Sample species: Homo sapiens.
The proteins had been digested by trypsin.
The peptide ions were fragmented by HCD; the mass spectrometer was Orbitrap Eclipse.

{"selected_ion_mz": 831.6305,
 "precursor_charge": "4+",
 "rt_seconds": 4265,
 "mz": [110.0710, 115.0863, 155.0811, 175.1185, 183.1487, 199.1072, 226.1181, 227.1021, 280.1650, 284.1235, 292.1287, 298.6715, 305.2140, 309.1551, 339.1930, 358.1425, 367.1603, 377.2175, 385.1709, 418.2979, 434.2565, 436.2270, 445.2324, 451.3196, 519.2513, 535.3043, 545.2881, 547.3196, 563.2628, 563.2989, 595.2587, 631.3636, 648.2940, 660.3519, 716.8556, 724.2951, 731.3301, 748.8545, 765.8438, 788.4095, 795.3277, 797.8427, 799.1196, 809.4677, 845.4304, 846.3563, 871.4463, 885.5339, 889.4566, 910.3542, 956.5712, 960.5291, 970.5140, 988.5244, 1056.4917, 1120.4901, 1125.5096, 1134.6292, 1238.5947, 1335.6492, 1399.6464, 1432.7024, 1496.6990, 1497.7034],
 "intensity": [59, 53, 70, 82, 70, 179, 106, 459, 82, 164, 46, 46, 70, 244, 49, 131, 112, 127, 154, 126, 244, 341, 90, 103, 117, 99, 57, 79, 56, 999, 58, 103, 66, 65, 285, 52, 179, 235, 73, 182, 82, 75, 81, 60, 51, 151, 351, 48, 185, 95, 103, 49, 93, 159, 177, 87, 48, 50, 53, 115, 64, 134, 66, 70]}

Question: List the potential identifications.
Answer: [TMTpro]-EEPQTVPEMPGETPPLS[Phospho]PIDM[Oxidation]ESQER - 99%

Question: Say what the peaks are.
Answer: 155.0811 is internal PG | 175.1185 is y_1 | 199.1072 is internal TP | 226.1181 is internal PQ | 227.1021 is internal EP | 284.1235 is internal PGE | 305.2140 is intact tag | 358.1425 is internal PEM | 385.1709 is internal PGET | 434.2565 is b_1 | 519.2513 is y_4 | 535.3043 is a_2 | 545.2881 is b_2-H2O | 563.2989 is b_2 | 595.2587 is y_10-H3PO4^2 | 648.2940 is y_5 | 660.3519 is b_3 | 731.3301 is y_6-CH4SO | 748.8545 is y_13-H3PO4^2 | 765.8438 is y_13-CH4SO^2 | 788.4095 is b_4 | 795.3277 is y_6 | 797.8427 is y_13^2 | 846.3563 is y_7-CH4SO | 871.4463 is b_5-H2O | 889.4566 is b_5 | 910.3542 is y_7 | 960.5291 is a_6 | 970.5140 is b_6-H2O | 988.5244 is b_6 | 1056.4917 is y_9-CH4SO | 1120.4901 is y_9 | 1399.6464 is y_12-H3PO4 | 1496.6990 is y_13-H3PO4 | 1497.7034 is y_13-H3PO4 iso1

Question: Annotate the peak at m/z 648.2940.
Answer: m/z 648.2940 corresponds to y_5, i.e. the last 5 residues (ESQER), charge 1+.

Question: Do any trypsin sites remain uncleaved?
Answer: Missed sites: 0.